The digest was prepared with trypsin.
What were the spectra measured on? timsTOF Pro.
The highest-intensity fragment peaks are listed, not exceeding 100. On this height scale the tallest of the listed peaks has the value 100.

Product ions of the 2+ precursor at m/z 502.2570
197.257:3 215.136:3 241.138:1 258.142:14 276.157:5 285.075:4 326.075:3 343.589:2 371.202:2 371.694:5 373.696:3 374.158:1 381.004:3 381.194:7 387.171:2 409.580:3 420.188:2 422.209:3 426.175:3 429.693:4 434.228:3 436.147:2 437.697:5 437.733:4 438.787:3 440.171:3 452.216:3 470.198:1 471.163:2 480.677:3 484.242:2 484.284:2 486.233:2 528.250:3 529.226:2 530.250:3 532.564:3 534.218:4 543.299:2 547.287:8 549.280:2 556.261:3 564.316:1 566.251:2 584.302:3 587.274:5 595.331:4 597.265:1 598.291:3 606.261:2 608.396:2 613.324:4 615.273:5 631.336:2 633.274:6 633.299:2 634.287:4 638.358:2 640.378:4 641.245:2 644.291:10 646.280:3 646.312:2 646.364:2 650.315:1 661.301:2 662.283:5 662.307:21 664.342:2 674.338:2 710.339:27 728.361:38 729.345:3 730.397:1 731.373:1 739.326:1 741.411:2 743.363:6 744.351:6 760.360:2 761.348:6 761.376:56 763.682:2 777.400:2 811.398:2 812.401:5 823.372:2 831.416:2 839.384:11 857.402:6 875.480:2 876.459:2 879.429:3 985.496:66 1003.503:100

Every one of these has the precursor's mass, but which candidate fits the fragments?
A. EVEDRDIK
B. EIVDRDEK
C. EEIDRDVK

B
Matched b and y ions by option: 3 for A, 9 for B and 2 for C.

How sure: very strong, 99%
Peak identities: y2 at 276.157, y4 at 547.287, y5 at 662.307, y6 at 761.376, y6++ at 381.194, y7++ at 437.733, b5 at 613.324, b6 at 728.361, b7 at 857.402, y2-H2O at 258.142, y3-NH3 at 374.158, y4-NH3 at 530.250, y5-H2O at 644.291, y6-H2O at 743.363, y6-NH3 at 744.351, b5-H2O at 595.331, b6-H2O at 710.339, b7-H2O at 839.384, a2 at 215.136, precursor at 1003.503, int VDR at 371.202, int VDRD at 486.233